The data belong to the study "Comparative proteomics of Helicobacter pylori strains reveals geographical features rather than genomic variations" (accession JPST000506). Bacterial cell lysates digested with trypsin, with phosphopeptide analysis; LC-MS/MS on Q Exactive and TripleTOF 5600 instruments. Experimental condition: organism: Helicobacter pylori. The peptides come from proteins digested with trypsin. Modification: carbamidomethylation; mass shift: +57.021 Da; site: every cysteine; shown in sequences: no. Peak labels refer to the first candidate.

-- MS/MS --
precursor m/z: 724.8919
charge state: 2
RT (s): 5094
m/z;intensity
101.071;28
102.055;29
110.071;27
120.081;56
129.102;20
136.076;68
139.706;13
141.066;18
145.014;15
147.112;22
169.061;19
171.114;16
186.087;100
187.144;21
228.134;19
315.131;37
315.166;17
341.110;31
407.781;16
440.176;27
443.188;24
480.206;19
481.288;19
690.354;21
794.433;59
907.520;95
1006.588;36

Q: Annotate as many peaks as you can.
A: 147.112: y1, 794.433: y7, 907.520: y8, 1006.588: y9, 186.087: b2, 315.131: b3, 443.188: b4, 129.102: y1-18, 169.061: b2-17, 171.114: internal LG, 228.134: internal QV, 315.166: internal SLN, 101.071: imm(Q), 102.055: imm(E), 136.076: imm(Y)

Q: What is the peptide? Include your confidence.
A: ANEQVLSLNLGYK, probability 0.99